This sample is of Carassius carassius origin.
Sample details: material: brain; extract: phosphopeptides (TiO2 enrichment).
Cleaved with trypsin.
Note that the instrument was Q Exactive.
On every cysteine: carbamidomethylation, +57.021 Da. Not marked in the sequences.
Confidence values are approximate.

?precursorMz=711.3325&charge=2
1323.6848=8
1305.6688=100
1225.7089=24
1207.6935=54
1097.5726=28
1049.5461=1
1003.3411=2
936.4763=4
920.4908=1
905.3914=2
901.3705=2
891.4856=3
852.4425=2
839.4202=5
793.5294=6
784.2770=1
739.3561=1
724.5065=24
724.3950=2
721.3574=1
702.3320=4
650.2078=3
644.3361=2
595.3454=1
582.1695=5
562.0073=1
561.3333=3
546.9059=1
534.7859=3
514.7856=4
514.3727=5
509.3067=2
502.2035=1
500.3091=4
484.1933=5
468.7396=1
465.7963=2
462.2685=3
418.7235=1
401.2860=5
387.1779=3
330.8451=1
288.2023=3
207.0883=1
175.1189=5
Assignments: 175.1189 is y1, 288.2023 is y2, 401.2860 is y3, 465.7963 is y8-H3PO4 2+, 514.3727 is y4, 514.7856 is y8 2+, 702.3320 is precursor-H2O 2+, 724.5065 is y6, 793.5294 is y7-H3PO4
Sequence: EPS[+79.9663]HS[+79.9663]PILILR [99%]
Mods: phosphorylation on S3 and phosphorylation on S5
Calculated mass: 1420.6517 Da
Explained intensity: 17%
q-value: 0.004
Observed mass: 1420.650 Da
Stretches of unproven order: E1-S3, H4-S5, P6-I7